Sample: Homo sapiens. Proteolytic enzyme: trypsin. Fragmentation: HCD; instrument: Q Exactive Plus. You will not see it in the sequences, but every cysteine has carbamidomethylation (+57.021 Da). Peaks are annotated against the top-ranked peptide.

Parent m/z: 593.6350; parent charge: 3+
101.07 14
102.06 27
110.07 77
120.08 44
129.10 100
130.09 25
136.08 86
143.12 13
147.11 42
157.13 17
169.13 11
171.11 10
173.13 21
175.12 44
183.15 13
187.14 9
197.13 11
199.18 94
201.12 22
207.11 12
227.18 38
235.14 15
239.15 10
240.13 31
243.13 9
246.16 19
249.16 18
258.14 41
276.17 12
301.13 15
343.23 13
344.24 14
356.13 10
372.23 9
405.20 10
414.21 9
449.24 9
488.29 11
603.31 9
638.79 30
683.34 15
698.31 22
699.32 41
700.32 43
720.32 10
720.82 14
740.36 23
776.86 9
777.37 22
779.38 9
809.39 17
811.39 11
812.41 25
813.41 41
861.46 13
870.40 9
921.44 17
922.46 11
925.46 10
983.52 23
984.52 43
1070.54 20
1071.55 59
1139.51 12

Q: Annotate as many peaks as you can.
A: 147.11 -> y1, 449.24 -> y4, 683.34 -> y6, 921.44 -> y8, 1139.51 -> y9, 638.79 -> y10^2, 720.32 -> y11^2, 776.86 -> y12^2, 227.18 -> b2, 129.10 -> y1-H2O, 130.09 -> y1-NH3, 258.14 -> y2-NH3, 199.18 -> a2, 414.21 -> int(LYH), 101.07 -> immonium Q, 110.07 -> immonium H, 120.08 -> immonium F, 136.08 -> immonium Y

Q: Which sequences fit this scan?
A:
1) LILYHW(+31.99)THSFSSQK (0.90)

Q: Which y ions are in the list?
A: y1, y4, y6, y8, y9, y10, y11 and y12.

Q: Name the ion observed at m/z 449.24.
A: The peak at m/z 449.24 is y4: the last 4 residues (SSQK), charge 1+.

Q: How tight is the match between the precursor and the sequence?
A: Compared with the calculated m/z (593.6335), the error amounts to +2.5 ppm.